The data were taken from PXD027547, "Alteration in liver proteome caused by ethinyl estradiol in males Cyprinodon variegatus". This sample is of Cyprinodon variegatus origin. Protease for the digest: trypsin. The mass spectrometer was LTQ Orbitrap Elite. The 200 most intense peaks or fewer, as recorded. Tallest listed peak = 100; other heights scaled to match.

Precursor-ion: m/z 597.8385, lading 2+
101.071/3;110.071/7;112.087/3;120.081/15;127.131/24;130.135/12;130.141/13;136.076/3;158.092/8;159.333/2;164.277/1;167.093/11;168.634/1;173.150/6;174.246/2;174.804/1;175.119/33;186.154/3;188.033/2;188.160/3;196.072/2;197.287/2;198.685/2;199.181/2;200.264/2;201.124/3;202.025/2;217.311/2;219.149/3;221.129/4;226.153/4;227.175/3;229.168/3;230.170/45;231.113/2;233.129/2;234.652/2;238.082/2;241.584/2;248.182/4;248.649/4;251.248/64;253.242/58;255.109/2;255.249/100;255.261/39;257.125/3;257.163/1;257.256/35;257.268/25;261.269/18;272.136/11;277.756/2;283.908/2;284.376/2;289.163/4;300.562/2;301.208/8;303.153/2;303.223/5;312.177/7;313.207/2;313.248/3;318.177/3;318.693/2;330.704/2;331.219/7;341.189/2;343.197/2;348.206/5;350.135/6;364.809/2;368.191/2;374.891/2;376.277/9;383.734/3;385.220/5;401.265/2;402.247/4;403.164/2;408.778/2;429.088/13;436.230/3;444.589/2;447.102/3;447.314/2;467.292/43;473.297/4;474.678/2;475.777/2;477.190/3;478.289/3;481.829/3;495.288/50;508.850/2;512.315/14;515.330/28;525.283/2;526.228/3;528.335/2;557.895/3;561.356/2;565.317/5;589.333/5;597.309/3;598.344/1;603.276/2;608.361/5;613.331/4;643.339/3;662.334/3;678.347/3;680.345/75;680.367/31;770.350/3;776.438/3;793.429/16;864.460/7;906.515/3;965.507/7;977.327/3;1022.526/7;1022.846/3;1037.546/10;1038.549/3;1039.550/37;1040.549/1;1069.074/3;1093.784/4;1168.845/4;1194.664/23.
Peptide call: [TMT6plex]-TFSDILNR
Certainty: 0.99
Modifications: a TMT 6/10/11-plex tag on the N-terminus
Matched intensity: 31%
Bonds covered: 7 of 7
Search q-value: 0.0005
Protein: Dynein, cytoplasmic 1, heavy chain 1 (A0A3Q2D1J2)
Location: 825-832
Peak assignments:
m/z 112.09: imm. R-NH3
m/z 120.08: imm. F
m/z 127.13: tag reporter
m/z 130.14: tag reporter
m/z 130.14: tag reporter
m/z 158.09: y1-NH3
m/z 175.12: y1
m/z 230.17: tag ion
m/z 272.14: y2-NH3
m/z 289.16: y2
m/z 303.22: a1
m/z 331.22: b1
m/z 350.14: internal-FSD
m/z 385.22: y3-NH3
m/z 402.25: y3
m/z 478.29: b2
m/z 515.33: y4
m/z 565.32: b3
m/z 589.33: precursor-NH3^2
m/z 613.33: y5-NH3
m/z 662.33: b4-H2O
m/z 680.35: b4
m/z 793.43: b5
m/z 864.46: y7
m/z 906.52: b6
m/z 1194.66: precursor